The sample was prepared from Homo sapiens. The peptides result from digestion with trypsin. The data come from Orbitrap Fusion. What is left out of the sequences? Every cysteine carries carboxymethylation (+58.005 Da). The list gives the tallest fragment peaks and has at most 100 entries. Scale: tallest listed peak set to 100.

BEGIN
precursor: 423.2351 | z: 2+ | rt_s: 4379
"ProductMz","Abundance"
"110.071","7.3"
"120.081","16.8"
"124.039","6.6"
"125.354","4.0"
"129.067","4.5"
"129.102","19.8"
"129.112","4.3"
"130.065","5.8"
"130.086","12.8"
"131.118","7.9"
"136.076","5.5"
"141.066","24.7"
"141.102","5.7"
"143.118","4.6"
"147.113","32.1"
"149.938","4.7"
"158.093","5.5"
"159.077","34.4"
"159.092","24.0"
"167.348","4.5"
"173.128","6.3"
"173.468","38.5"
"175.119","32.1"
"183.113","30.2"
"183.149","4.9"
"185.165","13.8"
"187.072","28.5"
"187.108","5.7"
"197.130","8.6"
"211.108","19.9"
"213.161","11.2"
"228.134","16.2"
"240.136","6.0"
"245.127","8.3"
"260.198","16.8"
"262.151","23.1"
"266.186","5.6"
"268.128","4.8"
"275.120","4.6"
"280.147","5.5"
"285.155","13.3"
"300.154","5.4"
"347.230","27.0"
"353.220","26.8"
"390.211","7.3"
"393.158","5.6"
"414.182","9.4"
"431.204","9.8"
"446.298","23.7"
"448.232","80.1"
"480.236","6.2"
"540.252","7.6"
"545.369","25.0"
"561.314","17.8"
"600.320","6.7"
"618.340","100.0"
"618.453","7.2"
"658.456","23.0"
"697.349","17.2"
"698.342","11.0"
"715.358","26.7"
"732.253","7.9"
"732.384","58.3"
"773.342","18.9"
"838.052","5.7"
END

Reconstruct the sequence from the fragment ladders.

With m/z 423.2351 and charge 2+, the precursor has a neutral mass of 844.456 Da.

y series, C-terminal residue first, counted from water plus a proton (19.018):
y1 175.119: +156.101 = R
y2 262.151: +87.032 = S
y3 448.232: +186.081 = W
y4 561.314: +113.082 = L/I
y5 618.340: +57.026 = G
y6 732.384: +114.044 = N
Final y -> MH+: 113.08 = L/I

b ions: N-terminus first, starting mass one proton (1.007):
b2 228.134: +227.127 = possibly A + R, or L/I + N, or Q + V (order not shown)
b3 285.155: +57.021 = G

LNGLWSR matches; calculated mass 844.456 Da. Caveat: nothing in these steps tells L from I.

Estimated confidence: 99%
Fragment assignments: 158.093 y1-17; 159.092 immonium W; 175.119 y1; 211.108 b2-17; 228.134 b2; 245.127 y2-17; 262.151 y2; 268.128 b3-17; 285.155 b3; 431.204 y3-17; 448.232 y3; 561.314 y4; 600.320 y5-18; 618.340 y5; 715.358 y6-17; 732.384 y6
Likely co-fragmented peptide: GELVVSLK (2+), giving 147.113 y1; 187.072 b2; 260.198 y2; 300.154 b3; 347.230 y3; 446.298 y4; 545.369 y5